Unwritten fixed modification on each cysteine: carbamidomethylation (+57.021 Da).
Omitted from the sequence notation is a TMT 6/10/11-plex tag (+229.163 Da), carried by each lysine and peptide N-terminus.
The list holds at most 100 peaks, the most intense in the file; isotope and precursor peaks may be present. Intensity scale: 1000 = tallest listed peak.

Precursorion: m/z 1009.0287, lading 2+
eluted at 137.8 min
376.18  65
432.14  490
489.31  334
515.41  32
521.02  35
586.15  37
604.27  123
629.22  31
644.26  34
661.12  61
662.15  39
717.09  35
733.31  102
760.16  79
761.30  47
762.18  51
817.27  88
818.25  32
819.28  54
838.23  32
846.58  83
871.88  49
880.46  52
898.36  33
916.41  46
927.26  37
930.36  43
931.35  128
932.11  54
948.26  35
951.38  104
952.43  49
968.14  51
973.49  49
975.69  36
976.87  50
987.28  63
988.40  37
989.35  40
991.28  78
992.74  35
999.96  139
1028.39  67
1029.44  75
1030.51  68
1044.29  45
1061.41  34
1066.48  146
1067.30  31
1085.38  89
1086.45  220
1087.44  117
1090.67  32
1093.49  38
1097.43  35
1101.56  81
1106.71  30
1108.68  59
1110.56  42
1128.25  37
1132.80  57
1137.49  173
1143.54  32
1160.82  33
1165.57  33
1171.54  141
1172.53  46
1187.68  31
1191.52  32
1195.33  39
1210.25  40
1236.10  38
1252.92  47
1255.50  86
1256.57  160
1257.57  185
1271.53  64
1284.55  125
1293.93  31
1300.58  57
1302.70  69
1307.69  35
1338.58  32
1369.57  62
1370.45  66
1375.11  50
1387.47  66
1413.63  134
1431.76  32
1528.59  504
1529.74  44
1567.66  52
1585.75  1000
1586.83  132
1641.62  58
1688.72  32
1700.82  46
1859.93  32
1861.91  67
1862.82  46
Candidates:
  SDPTSYAGYIEDLK, near certain
Mods: only the fixed ones | Measured neutral mass: 2016.043 Da | Order taken from the database: P3-S5, G8-Y9
Peak assignments: 376.18 y1, 432.14 b2, 489.31 y2, 604.27 y3, 733.31 y4, 846.58 y5, 880.46 b6, 951.38 b7, 952.43 b7 M+1, 999.96 parent-H2O²⁺, 1066.48 y7, 1067.30 y7 M+1, 1137.49 y8, 1171.54 b9, 1172.53 b9 M+1, 1256.57 a10, 1284.55 b10, 1300.58 y9, 1369.57 y10-H2O, 1370.45 y10-H2O M+1, 1413.63 b11, 1528.59 b12, 1529.74 b12 M+1, 1567.66 y12-H2O, 1585.75 y12, 1586.83 y12 M+1, 1641.62 b13, 1700.82 y13

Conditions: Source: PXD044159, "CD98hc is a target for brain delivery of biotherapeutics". Derived from Homo sapiens. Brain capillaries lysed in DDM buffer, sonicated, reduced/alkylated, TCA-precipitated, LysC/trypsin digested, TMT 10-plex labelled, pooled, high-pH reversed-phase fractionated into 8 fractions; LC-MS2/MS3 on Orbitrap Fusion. Digestion was done with trypsin. The mass spectrometer used was Orbitrap Fusion, with CID as the fragmentation method. MS2 resolution: low (0.5 m/z tolerance).